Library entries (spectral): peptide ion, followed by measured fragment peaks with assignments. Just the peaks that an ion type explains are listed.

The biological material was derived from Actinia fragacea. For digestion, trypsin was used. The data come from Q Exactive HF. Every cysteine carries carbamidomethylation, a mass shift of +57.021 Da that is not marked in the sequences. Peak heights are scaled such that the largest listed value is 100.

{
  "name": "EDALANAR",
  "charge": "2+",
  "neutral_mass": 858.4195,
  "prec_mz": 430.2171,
  "peaks": [[730.382, 22, "y_7+"], [615.355, 83, "y_6+"], [544.318, 100, "y_5+"], [414.208, 15, "y_4-NH3+"], [360.198, 75, "y_3+"], [343.171, 10, "y_3-NH3+"], [316.113, 21, "b_3+"], [298.102, 19, "b_3-H2O+"], [257.124, 8, "int ANA"], [246.156, 18, "y_2+"], [245.076, 41, "b_2+"], [229.129, 14, "y_2-NH3+"], [227.066, 33, "b_2-H2O+"], [217.081, 18, "a_2+"], [175.119, 69, "y_1+"], [158.092, 16, "y_1-NH3+"], [102.055, 25, "a_1+"]]
}
Estimated probability: 99%